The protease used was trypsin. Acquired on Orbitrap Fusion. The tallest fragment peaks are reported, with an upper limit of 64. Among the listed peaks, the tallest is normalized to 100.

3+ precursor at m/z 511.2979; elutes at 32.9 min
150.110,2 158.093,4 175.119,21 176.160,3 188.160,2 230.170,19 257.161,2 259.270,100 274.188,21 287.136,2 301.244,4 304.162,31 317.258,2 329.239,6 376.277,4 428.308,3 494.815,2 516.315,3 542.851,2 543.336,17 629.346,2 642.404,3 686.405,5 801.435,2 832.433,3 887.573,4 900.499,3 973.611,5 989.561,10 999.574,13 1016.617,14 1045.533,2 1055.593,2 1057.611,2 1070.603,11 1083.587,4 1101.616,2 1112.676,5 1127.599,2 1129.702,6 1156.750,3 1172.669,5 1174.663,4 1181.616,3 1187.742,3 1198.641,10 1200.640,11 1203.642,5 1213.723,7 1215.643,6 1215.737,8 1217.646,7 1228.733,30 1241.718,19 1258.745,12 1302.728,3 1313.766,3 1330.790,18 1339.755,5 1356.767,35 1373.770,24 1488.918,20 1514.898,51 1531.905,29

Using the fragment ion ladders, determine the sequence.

Since the precursor at m/z 511.2979 has charge 3+, its neutral mass is 1530.872 Da.

y series (read from the C-terminus; start 19.018, water plus a proton):
y1 175.119: +156.101 = R
y2 304.162: +129.043 = E
y ion 989.561: +685.399 = a gap, left open
What remains between the final y ion and the whole peptide (MH+)? 542.32 = a gap, left open

The b ions, taken from the N-terminus, build up from a proton (1.007):
b1 329.239: +328.232 = V with the terminal +229.16
b2 428.308: +99.069 = V
b3 543.336: +115.028 = D
b4 642.404: +99.068 = V
b ion 1228.733: +586.329 = a gap, left open
Remaining mass between the last b ion and MH+ - H2O: 285.14 = perhaps E + R, or V + W (order unknown)

So far the sequence reads (+229.16)-VVDV(586.329 Da)ER, with masses in place of the unread parts.

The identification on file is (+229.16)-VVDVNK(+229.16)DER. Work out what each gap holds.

586.329: NK(+229.16)D, 586.328 by calculation
Peptide mass: 1530.877 Da (calculated).

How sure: confident, 99%
Marked peaks: 304.162 y2; 1228.733 b7; 175.119 y1; 230.170 intact tag; 543.336 b3; 989.561 y6; 329.239 b1; 1339.755 b8-H2O; 686.405 internal DVNK(+229.16); 301.244 a1; 158.093 y1-NH3; 642.404 b4; 428.308 b2; 287.136 y2-NH3